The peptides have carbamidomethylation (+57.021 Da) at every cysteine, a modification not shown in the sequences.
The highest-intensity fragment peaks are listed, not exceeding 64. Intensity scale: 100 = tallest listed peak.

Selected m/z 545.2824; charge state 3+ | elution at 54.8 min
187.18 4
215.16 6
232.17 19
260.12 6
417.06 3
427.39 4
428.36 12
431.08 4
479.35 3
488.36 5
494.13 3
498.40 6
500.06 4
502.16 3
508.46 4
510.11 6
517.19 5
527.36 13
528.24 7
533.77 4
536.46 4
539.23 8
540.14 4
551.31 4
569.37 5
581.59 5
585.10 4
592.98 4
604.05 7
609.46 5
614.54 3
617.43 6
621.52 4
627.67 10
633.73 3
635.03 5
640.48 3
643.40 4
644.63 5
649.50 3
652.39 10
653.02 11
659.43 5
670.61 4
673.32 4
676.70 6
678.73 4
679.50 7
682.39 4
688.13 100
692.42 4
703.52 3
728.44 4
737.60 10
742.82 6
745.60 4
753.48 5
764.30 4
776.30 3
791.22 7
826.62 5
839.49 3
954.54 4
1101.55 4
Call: CVASSRDIQELLSR [99%]
Mods: only the fixed ones; Molecular formula: C66H116N22O24S; Error: +0.0 ppm; Organism: Pogona vitticeps; Precursor neutral mass: 1632.825 Da
Peak assignments: y12(2+) 688.13, a2 232.17, y11(2+) 652.39, y13(2+) 737.60, y5 617.43, b2 260.12, y4 488.36, b7 776.30

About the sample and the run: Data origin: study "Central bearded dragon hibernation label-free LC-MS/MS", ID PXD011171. Sample source (organism): Pogona vitticeps. Tissue homogenized in RIPA buffer with protease inhibitors, trypsin digestion, nanoLC C18 60 min gradient, Orbitrap Fusion Lumos positive DDA, HCD with ion-trap MS2, label-free quantification, Mascot search. Digestion enzyme: trypsin. MS used: Orbitrap Fusion Lumos. Fragments were measured at unit resolution, so match them within 0.5 m/z.